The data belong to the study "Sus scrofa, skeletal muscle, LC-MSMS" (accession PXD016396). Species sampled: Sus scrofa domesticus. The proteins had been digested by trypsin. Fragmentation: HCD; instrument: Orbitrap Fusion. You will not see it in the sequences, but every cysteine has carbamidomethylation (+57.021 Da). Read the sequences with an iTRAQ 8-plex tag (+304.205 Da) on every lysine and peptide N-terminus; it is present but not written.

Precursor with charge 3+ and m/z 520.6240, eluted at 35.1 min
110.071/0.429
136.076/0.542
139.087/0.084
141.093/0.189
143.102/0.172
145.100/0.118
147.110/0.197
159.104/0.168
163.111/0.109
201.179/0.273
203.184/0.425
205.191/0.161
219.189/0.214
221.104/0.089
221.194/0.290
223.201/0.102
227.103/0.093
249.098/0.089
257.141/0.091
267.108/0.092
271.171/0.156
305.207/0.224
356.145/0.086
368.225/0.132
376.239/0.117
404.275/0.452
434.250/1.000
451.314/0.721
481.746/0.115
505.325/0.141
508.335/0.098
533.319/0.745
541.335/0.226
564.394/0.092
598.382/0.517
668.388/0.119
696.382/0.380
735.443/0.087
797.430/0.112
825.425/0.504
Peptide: EVYEHFK, near certain
Formula: C59[13C]14H110N16[15N]2O19 | Theoretical neutral mass: 1558.8605 Da | Precursor mass error: -6.6 ppm | Intensity explained: 58% | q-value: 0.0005 | Residues whose order the peaks leave open: none
Fragment matches: {"451.314": "y1", "598.382": "y2", "735.443": "y3", "368.225": "y3++", "434.250": "b1", "533.319": "b2", "696.382": "b3", "825.425": "b4", "481.746": "b5++", "505.325": "a2", "668.388": "a3", "797.430": "a4", "249.098": "internal EH-H2O", "267.108": "internal EH", "110.071": "imm(H)", "136.076": "imm(Y)"}